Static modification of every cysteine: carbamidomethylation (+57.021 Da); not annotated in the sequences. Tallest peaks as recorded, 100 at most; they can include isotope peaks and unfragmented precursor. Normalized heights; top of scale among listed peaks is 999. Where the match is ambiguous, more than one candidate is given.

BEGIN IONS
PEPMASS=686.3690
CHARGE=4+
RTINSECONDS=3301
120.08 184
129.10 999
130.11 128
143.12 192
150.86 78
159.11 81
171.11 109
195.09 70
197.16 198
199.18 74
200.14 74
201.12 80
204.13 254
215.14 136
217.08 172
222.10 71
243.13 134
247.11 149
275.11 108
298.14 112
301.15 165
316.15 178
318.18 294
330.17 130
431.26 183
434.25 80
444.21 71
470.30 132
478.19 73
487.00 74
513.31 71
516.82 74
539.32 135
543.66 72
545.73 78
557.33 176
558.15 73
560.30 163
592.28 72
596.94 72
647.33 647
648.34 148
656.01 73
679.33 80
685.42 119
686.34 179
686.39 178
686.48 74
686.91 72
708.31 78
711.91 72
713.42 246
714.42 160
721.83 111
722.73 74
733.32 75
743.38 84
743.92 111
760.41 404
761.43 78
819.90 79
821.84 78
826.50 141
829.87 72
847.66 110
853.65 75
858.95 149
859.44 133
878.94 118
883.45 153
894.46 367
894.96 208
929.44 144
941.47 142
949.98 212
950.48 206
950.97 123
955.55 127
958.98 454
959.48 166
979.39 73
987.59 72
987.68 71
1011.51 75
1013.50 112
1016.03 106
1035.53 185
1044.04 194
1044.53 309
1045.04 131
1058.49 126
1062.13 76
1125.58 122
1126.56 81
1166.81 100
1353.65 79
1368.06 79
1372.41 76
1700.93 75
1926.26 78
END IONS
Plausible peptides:
#1 KILDSVGIEADDDRLN[Deamidated]KVISELNGK | 99%
Modified residues: deamidation on N16
Monoisotopic mass: 2741.4447 Da
Error: +0.8 ppm
Intensity explained: 52%
Cleavages seen: 15 of 24
Protein: Large ribosomal subunit protein P2 (RPLP2, P05387)
Order not shown by the fragments: K1-D4, D13-N16, K17-V18, G24-K25
Fragment annotation: y1-H2O (129.10), y1-H2O isotope (130.11), y2 (204.13), internal-LDS-H2O (298.14), y3-NH3 (301.15), internal-LDS (316.15), y3 (318.18), internal-ISE (330.17), y4 (431.26), internal-SELN (444.21), b4 (470.30), b5-H2O (539.32), b5 (557.33), y5 (560.30), y6 (647.33), a7 (685.42), b7 (713.42), b7 isotope (714.42), y7-NH3 (743.38), y13++ (743.92), y7 (760.41), b8 (826.50), y15++ (858.95), y16++ (894.46), y16++ isotope (894.96), y17-H2O++ (949.98), y17-H2O++ isotope (950.48), b9 (955.55), y17++ (958.98), y17++ isotope (959.48), y9 (987.59), y19-NH3++ (1035.53), y19++ (1044.04), b13-H2O (1353.65)

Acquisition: In terms of species, the sample is from Homo sapiens. Recorded for this sample: clinical group: histologically normal; time: fetal; material: heart; extract: basic reversed-phase peptide fractionation; method: basic reversed-phase fractionation, LTQ Orbitrap Elite; fraction: 07. The protein sample was treated with trypsin for digestion. The technique used to fragment the peptides was HCD.